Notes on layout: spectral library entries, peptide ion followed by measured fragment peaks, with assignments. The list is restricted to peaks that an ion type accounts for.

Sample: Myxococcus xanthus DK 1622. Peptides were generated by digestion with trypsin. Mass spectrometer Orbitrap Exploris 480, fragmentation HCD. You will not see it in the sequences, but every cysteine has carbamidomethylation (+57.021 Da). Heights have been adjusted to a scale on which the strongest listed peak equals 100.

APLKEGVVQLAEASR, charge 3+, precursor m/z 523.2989
262.151 : 5 (y2)
267.139 : 3 (y5++)
282.182 : 3 (b3)
286.139 : 3 (int(EGV))
323.679 : 4 (y6++)
333.189 : 28 (y3)
378.705 : 18 (y7-H2O++)
397.742 : 5 (b8++)
444.218 : 4 (y4-H2O)
453.261 : 3 (b9-NH3++)
461.772 : 15 (b9++)
462.228 : 47 (y4)
499.621 : 3 (y14+++)
515.261 : 3 (y5-H2O)
518.316 : 4 (b10++)
533.269 : 100 (y5)
596.344 : 3 (b6)
624.370 : 5 (int(PLKEGV))
643.858 : 4 (y12++)
646.353 : 73 (y6)
667.414 : 5 (a7)
695.410 : 38 (b7)
700.399 : 4 (y13++)
757.385 : 18 (y7-NH3)
766.479 : 3 (a8)
774.411 : 30 (y7)
794.476 : 31 (b8)
873.479 : 4 (y8)
922.539 : 21 (b9)
1158.614 : 3 (y11)
Assignment confidence: 99%

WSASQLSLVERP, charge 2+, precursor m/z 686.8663
256.109 : 22 (b2-H2O)
272.173 : 22 (y2)
274.120 : 34 (b2)
327.146 : 43 (b3-H2O)
401.216 : 29 (y3)
500.285 : 38 (y4)
613.371 : 30 (y5)
629.335 : 16 (b11++)
700.409 : 100 (y6)
813.487 : 67 (y7)
941.549 : 41 (y8)
1028.577 : 66 (y9)
1099.614 : 77 (y10)
1186.650 : 61 (y11)
Assignment confidence: 99%